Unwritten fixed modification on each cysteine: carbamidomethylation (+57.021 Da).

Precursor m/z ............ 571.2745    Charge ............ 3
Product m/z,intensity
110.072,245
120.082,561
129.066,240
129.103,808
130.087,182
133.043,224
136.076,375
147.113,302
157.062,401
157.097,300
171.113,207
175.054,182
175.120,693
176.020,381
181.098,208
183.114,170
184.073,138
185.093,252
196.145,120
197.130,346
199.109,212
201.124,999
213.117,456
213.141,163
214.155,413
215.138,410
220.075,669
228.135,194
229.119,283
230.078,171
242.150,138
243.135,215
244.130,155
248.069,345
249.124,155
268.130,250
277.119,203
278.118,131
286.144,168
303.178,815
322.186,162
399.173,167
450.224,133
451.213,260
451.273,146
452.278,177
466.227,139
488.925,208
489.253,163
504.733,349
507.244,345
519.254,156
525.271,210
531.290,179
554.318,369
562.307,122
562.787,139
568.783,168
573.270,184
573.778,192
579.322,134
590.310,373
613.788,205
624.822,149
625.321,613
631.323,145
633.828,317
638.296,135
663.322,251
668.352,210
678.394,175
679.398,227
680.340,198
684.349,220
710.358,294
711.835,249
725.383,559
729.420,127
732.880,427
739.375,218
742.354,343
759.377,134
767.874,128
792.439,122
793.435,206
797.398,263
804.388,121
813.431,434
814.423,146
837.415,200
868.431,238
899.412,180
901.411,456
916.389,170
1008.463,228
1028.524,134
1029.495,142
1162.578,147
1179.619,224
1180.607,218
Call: CSPTSPTLAEHLDQR - 99%
Mods: only the fixed ones
Monoisotopic mass: 1710.7995 Da
Bonds covered: 10 of 14
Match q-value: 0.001
Organism: Danio rerio
Observed mass: 1710.802 Da
Order not shown by the fragments: C1-S2, P6-L8, L12-D13
Assignments:
immonium H 110.072
a1 133.043
y1 175.120
a2 220.075
b2 248.069
y2 303.178
y13(3+) 488.925
y4 531.290
y10(2+) 590.310
y11-18(2+) 624.822
y11-17(2+) 625.321
y11(2+) 633.828
y5 668.352
y12(2+) 684.349
y13(2+) 732.880
y14-17(2+) 767.874
y6 797.398
y7 868.431
y10-17 1162.578
y10 1179.619

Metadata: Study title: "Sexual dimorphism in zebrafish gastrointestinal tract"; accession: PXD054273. The sample was sourced from Danio rerio. Conditions of this sample: material: gastrointestinal tract. The proteins had been digested by trypsin. Spectra were recorded on Q Exactive HF using HCD fragmentation.